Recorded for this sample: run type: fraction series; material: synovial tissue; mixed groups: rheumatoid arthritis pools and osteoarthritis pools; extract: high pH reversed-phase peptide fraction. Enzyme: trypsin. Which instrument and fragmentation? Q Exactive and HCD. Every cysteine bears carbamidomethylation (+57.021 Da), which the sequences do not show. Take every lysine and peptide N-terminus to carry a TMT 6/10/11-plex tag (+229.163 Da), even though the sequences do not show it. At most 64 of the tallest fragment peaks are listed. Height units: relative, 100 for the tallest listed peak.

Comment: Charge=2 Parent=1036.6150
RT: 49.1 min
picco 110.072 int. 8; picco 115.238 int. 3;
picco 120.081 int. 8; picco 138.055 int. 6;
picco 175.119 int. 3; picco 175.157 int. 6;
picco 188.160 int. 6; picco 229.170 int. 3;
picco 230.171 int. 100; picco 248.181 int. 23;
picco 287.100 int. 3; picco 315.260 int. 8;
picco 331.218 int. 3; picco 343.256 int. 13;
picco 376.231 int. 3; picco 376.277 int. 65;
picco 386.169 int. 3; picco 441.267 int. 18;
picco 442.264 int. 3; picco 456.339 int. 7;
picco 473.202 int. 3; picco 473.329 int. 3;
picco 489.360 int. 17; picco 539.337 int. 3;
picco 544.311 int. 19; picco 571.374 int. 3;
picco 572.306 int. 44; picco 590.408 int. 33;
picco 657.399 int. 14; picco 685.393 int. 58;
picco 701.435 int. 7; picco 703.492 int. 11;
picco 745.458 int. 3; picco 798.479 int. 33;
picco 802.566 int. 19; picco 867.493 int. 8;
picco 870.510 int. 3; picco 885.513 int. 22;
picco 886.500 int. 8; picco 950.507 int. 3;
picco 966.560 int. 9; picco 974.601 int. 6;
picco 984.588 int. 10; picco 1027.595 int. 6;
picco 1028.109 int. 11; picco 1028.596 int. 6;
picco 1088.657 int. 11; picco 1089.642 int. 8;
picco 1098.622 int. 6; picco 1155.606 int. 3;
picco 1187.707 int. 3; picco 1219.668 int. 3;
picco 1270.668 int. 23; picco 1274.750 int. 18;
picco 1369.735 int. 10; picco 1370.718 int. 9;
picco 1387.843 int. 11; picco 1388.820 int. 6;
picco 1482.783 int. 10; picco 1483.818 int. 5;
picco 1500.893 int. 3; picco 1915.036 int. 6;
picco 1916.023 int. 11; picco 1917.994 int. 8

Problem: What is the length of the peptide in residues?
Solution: 15 residues.

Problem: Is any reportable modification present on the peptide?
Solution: No reportable modification.

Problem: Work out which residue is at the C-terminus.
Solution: K (lysine).

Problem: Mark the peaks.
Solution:
  376.28 y1 +K
  489.36 y2 +I
  590.41 y3 +T
  703.49 y4 +I
  802.57 y5 +V
  974.60 y7 +GD
  1088.66 y8 +N
  1187.71 y9 +V
  1274.75 y10 +S
  1387.84 y11 +I
  441.27 b2 +PN
  572.31 b3 +M
  685.39 b4 +I
  798.48 b5 +I
  885.51 b6 +S
  984.59 b7 +V
  1098.62 b8 +N
  1270.67 b10 +GD
  1369.74 b11 +V
  867.49 b6-H2O
  966.56 b7-H2O
  544.31 a3
  657.40 a4
  1027.60 precursor-H2O^2
  1028.11 precursor-NH3^2
  287.10 NGD internal
  386.17 VNGD internal
  230.17 intact tag

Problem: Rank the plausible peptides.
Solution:
  PNMIISVNGDVITIK (near certain, 99%)

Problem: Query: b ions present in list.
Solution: b2, b3, b4, b5, b6, b7, b8, b10 and b11.

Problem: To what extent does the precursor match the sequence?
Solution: We calculate m/z 1036.6131, so the error is +1.8 ppm.

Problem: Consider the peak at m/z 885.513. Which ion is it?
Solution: Ion: b6. m/z: 885.513. Corresponds to the first 6 residues (PNMIIS), charge 1+.

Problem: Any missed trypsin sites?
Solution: Zero.